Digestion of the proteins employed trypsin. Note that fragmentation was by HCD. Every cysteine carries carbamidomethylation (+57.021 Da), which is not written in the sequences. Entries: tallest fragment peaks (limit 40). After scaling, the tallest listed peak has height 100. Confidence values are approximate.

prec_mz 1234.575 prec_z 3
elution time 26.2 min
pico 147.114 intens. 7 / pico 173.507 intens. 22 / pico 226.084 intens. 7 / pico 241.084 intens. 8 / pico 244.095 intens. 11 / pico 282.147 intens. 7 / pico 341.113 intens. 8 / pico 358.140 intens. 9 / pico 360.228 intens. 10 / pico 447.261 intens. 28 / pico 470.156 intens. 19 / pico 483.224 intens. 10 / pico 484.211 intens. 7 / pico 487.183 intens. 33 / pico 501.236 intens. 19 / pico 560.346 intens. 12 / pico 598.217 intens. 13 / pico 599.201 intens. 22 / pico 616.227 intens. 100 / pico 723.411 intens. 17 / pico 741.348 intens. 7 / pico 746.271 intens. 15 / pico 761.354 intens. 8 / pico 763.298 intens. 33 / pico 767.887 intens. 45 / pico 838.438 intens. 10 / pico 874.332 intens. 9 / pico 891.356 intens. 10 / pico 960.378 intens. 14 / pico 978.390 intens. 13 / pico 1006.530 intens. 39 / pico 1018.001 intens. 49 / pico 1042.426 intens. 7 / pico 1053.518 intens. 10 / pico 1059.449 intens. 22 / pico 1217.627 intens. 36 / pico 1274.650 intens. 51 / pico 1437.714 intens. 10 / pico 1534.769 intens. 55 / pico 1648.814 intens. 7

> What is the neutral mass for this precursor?
With 1.00728 as the proton mass, (m/z − 1.00728) × 3 = 3700.703 Da.

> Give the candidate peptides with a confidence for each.
(+42.01)-SENNEFQSVTESTTAPTTSNPYGPNPADYLSNVK [high]

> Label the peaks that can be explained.
b5	616.227
y14	1534.769
y12	1274.650
y19^2+	1018.001
y14^2+	767.887
y9	1006.530
y11	1217.627
b4	487.183
b6	763.298
y4	447.261
b5-17	599.201
b9-18	1059.449
b4-17	470.156
PTTSN internal	501.236
y6	723.411
b6-17	746.271
b8-18	960.378
b8	978.390
b5-18	598.217
y5	560.346
EN internal	244.095
y3	360.228
y7	838.438
y20^2+	1053.518
b7	891.356
y13	1437.714
b7-17	874.332
ENN internal	358.140
b2-18	241.084
y15	1648.814
y1	147.114
EN-18 internal	226.084